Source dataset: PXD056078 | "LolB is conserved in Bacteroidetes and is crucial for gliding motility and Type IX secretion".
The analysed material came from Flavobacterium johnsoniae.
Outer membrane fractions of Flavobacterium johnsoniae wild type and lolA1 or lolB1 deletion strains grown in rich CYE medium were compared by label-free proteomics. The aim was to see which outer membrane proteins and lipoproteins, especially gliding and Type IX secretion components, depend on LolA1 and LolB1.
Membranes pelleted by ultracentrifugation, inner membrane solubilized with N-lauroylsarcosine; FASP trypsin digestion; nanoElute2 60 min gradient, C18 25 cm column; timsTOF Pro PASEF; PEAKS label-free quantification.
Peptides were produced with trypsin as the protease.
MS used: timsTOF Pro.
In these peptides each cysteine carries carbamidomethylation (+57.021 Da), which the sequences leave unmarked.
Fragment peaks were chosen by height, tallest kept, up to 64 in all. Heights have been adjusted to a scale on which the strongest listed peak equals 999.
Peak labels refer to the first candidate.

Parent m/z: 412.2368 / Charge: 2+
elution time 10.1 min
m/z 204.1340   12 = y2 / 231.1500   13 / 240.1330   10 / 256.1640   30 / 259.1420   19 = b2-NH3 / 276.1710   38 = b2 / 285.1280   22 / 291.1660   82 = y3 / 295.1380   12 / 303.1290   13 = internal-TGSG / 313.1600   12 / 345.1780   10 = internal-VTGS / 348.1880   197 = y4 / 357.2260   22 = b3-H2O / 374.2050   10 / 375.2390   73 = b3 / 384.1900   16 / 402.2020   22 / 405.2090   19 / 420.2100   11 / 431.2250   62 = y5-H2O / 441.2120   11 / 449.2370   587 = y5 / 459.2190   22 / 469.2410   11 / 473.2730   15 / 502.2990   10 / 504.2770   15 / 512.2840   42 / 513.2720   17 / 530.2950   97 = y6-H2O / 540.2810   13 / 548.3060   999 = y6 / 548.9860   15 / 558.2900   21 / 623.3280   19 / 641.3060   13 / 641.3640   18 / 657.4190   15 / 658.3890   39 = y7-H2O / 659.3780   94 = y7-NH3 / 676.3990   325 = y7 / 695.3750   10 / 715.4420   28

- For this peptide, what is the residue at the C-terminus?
  Lysine, symbol K.

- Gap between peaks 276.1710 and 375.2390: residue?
  The difference is 99.0680, which corresponds to valine (V), residue mass 99.0684.

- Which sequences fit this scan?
  1. FKVTGSGK: almost certain, 99%

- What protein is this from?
  Large ribosomal subunit protein bL35 (rpmI, A5FP03), residues 14 to 21.

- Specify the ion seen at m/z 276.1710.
  The m/z 276.1710 peak is b2, meaning the first 2 residues (FK), charge 1+.

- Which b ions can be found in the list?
  b2 and b3.